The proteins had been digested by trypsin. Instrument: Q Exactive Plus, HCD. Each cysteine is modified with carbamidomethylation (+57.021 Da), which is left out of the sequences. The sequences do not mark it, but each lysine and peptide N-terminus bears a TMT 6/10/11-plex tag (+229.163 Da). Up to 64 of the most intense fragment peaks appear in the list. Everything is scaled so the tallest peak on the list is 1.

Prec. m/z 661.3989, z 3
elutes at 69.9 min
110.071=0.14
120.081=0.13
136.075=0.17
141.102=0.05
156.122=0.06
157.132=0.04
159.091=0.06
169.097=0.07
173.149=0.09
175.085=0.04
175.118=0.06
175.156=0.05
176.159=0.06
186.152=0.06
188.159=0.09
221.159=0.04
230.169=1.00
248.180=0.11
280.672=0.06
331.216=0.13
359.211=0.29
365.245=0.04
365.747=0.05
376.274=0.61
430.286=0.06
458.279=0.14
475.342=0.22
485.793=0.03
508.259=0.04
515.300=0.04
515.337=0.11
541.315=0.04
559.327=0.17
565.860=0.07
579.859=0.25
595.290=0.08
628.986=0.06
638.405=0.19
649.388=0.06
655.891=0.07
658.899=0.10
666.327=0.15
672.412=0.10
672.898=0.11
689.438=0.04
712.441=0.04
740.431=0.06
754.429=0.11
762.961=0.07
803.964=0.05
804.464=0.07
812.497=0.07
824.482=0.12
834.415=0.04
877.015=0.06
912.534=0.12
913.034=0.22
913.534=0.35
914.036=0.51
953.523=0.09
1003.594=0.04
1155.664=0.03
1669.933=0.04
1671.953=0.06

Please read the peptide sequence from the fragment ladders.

The precursor at m/z 661.3989, charge 3+, has a neutral mass of 1981.175 Da.

y ladder, starting at 19.018 for water plus a proton, read from the C-terminus:
y1 376.274: +357.256 = K(+229.16)
y2 475.342: +99.068 = V
y3 638.405: +163.063 = Y
y4 824.482: +186.077 = W
y5 953.523: +129.041 = E
Step from the last y ion to MH+: 1028.66 = a gap of unknown composition

b ions, from the N-terminus, starting at a proton (1.007):
b1 359.211: +358.204 = E with the terminal +229.16
b2 458.279: +99.068 = V
b3 559.327: +101.048 = T
b4 672.412: +113.085 = L/I

Joining the ladders at b 672.412 and y 953.523: 357.25 = K(+229.16)

EVTIKEWYVK is the matched peptide, and its calculated mass is 1981.186 Da. The masses do not tell L from I, so that choice is not read from the ladders.

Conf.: 0.99
Peak assignments:
ion	m/z
immonium Y	136.075
immonium W	159.091
cleaved tag	230.169
a1	331.216
b1	359.211
y1	376.274
a2	430.286
b2	458.279
y2	475.342
b5(2+)	515.337
b3-H2O	541.315
b3	559.327
b6(2+)	579.859
y3	638.405
y6(2+)	655.891
b4	672.412
b7(2+)	672.898
y7(2+)	712.441
b8(2+)	754.429
y8(2+)	762.961
b9(2+)	803.964
b9(2+) isotope	804.464
y9(2+)	812.497
y4	824.482
y5	953.523